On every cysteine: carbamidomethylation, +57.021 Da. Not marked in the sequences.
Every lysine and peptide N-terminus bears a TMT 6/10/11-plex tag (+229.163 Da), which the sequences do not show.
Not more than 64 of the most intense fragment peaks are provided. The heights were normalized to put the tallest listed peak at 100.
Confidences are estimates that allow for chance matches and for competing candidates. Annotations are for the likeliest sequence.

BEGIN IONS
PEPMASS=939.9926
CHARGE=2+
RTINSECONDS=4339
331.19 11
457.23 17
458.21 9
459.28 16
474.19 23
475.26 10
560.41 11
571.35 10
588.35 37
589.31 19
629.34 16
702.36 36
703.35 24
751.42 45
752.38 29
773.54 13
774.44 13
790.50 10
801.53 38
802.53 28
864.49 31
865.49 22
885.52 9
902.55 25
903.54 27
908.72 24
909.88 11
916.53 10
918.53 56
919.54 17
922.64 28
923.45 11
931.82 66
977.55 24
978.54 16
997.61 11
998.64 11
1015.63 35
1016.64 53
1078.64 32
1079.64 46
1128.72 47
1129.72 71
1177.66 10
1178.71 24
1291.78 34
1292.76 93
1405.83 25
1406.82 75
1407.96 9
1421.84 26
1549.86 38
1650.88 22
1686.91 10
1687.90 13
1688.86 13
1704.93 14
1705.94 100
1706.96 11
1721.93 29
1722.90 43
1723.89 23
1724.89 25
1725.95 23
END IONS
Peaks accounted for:
mz,ion
331.19,b(1)
457.23,y(4)-NH3
459.28,b(2)
474.19,y(4)
475.26,y(4) isotope
560.41,a(3)
571.35,b(3)-NH3 or y(5)-NH3
588.35,y(5) or b(3)
702.36,b(4)
751.42,y(6)
773.54,a(5)
801.53,b(5)
864.49,y(7)
865.49,y(7) isotope
885.52,b(6)-NH3
902.55,b(6)
977.55,y(8)
978.54,y(8) isotope
997.61,b(7)-H2O
998.64,b(7)-NH3
1015.63,b(7)
1078.64,y(9)
1128.72,b(8)
1177.66,y(10)
1291.78,y(11)
1405.83,b(10)
1686.91,b(13)-H2O
1687.90,b(13)-NH3
1688.86,b(13)-NH3 isotope
1704.93,b(13)
Leading candidate: TQENVTLIYNPSDR
Probability correct: 99%
Not ruled out: n/a
Formula: C78[13C]4H132N21[15N]O28; Calculated mass: 1877.9686 Da; Intensity explained: 37%; Backbone bonds with an ion: 10 of 13; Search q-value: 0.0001; Taxon: Homo sapiens; Order taken from the database: Y9-N10, P11-D13

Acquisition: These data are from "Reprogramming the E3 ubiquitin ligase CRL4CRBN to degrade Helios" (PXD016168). Material from Homo sapiens was analysed. Sample details: run type: fraction series; strain: Jurkat; material: cells; health: T-cell acute lymphoblastic leukemia cell line; time: 4 hours; tmt channels: vehicle (DMSO) x3, ALV1 1 µM, ALV2 1 µM; fraction: 11. Peptides were produced with trypsin as the protease. Setup: Orbitrap Fusion Lumos, CID. MS2 resolution: low (0.5 m/z tolerance).